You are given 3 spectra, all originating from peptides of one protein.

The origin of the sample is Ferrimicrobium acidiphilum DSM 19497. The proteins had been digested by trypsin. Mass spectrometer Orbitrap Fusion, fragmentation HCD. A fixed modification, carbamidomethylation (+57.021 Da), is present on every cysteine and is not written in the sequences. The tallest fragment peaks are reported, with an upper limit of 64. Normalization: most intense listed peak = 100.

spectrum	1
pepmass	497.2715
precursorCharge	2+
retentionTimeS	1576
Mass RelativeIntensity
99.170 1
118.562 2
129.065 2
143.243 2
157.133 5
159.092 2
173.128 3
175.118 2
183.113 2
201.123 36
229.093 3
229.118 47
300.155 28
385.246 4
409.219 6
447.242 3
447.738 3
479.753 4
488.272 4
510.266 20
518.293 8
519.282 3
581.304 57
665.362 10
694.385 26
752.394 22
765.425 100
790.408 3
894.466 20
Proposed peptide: VEAIATFSR
Probability correct: 99%
Alternative assignments: none close
Peak assignments: y1 = 175.118, a2 = 201.123, b2 = 229.118, b3 = 300.155, y3 = 409.219, y8(2+) = 447.738, y4 = 510.266, y5 = 581.304, y6 = 694.385, y7 = 765.425, y8 = 894.466

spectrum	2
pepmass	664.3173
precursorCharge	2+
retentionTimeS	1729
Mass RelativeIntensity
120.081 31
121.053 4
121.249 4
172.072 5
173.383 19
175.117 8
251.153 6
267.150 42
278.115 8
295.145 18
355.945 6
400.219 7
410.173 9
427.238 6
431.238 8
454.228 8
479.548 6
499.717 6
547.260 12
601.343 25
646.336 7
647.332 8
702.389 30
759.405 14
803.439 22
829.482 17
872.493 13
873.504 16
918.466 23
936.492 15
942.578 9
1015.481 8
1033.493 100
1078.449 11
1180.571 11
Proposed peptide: FFDDTTGINAAR
Probability correct: 99%
Alternative assignments: none close
Peak assignments: immonium F = 120.081, y1 = 175.117, a2 = 267.150, b2 = 295.145, b3 = 410.173, y4 = 431.238, y6 = 601.343, y7 = 702.389, y8 = 803.439, y9 = 918.466, y10-18 = 1015.481, y10 = 1033.493, y11 = 1180.571

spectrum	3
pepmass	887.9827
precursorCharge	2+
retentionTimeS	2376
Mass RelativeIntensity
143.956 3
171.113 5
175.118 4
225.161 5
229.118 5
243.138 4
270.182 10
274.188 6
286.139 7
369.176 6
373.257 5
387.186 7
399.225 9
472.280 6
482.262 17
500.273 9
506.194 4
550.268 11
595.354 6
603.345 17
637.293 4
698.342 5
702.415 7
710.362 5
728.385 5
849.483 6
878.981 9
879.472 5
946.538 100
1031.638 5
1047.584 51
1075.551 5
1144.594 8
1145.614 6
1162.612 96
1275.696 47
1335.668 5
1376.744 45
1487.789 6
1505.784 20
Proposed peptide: IGVETLDTPFVTEVVR
Probability correct: 99%
Alternative assignments: none close
Peak assignments: b2 = 171.113, y1 = 175.118, internal-VE = 229.118, b3 = 270.182, y2 = 274.188, internal-GVE = 286.139, y3 = 373.257, internal-GVET = 387.186, b4 = 399.225, a5 = 472.280, b5-18 = 482.262, b5 = 500.273, y5 = 603.345, y6 = 702.415, b7 = 728.385, y7 = 849.483, p-18(2+) = 878.981, p-17(2+) = 879.472, y8 = 946.538, y9 = 1047.584, y10-18 = 1144.594, y10 = 1162.612, y11 = 1275.696, y12 = 1376.744, y13-18 = 1487.789, y13 = 1505.784

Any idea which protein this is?
Methyl-accepting chemotaxis protein McpA (mcpA, A0A0D8FWC1).

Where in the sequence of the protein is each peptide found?
VEAIATFSR (242-250), IGVETLDTPFVTEVVR (301-316), FFDDTTGINAAR (420-431).

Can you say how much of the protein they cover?
7% of the protein: 37 of 517 residues.